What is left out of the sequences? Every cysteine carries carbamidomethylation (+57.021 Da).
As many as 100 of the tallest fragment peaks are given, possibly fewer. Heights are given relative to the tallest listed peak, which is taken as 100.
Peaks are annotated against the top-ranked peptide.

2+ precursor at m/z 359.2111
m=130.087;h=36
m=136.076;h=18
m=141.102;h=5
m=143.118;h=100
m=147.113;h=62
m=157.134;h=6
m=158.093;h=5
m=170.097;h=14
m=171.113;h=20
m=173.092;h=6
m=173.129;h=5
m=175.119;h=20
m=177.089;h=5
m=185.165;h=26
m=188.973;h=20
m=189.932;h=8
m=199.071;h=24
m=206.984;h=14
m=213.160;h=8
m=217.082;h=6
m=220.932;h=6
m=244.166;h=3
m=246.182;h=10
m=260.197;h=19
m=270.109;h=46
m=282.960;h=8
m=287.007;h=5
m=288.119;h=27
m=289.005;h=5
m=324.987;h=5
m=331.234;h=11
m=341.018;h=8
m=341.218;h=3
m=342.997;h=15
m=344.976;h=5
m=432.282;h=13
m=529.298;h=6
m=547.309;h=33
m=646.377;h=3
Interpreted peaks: y1 (147.113) | y2 (260.197) | y3 (331.234) | y4 (432.282) | y5 (547.309) | y6 (646.377) | b2 (171.113) | y1-NH3 (130.087) | y5-H2O (529.298) | a2 (143.118) | internal TA (173.092) | internal DT-H2O (199.071) | internal DT (217.082) | internal DTA-H2O (270.109) | internal DTA (288.119)
Peptide: AVDTALK
Probability: 99%
Chemical formula: C31H56N8O11 | Mass error: +1.1 ppm | Protein match: Thiol proteinase inhibitor (KNG1, A0A5F5PUE2) | Location: 35-41 | Stretches of unproven order: none

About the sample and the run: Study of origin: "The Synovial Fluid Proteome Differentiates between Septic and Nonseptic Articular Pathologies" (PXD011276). Sample organism: Equus caballus. Sample details: material: synovial fluid; health: osteochondrosis; extract: ProteoMiner low-abundance protein enrichment, on-bead tryptic digest. The sample was digested using trypsin. MS/MS acquired on Q Exactive.